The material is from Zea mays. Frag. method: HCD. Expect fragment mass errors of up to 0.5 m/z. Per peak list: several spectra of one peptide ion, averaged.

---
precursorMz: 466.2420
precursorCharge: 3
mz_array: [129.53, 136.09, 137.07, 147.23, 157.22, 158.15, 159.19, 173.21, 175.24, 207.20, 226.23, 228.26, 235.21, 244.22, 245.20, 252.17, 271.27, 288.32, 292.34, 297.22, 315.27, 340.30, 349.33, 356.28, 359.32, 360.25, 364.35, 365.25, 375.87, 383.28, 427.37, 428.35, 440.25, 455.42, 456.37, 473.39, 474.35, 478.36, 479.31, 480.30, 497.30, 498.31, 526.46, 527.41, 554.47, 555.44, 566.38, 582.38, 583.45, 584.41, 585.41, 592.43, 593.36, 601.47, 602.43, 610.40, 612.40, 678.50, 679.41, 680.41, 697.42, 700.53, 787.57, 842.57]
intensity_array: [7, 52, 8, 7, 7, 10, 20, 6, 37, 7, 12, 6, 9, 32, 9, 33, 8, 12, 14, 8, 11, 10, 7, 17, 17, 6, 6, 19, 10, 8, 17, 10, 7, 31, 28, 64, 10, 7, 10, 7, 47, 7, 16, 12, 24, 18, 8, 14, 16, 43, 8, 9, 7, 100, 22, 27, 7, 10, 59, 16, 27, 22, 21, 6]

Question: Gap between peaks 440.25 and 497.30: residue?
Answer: The residue mass of glycine (G) is 57.02, which matches the gap of 57.05.

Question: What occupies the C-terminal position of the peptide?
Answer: It is arginine (R).

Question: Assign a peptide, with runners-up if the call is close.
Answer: HNMGGLSVQNALR (confident, 99%)

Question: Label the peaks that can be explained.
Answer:
157.22: y_1-H2O
158.15: y_1-NH3
175.24: y_1
235.21: b_2-NH3
252.17: b_2
271.27: y_2-NH3
288.32: y_2
340.30: b_7-H2O++
349.33: b_7++
359.32: y_3
365.25: b_3-H2O
383.28: b_3
440.25: b_4
455.42: y_4-H2O
473.39: y_4
474.35: y_4 13C
479.31: b_5-H2O or y_9++
497.30: b_5
498.31: b_5 13C
583.45: y_5-H2O
584.41: y_5-NH3
585.41: y_5-NH3 13C
601.47: y_5
602.43: y_5 13C
610.40: b_6
679.41: b_7-H2O
680.41: b_7-H2O 13C
697.42: b_7
700.53: y_6
787.57: y_7

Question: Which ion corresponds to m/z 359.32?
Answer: m/z 359.32: y_3, the last 3 residues (ALR), charge 1+.

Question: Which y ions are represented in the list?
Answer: y1, y2, y3, y4, y5, y6 and y7.

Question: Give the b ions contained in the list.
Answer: b2, b3, b4, b5, b6 and b7.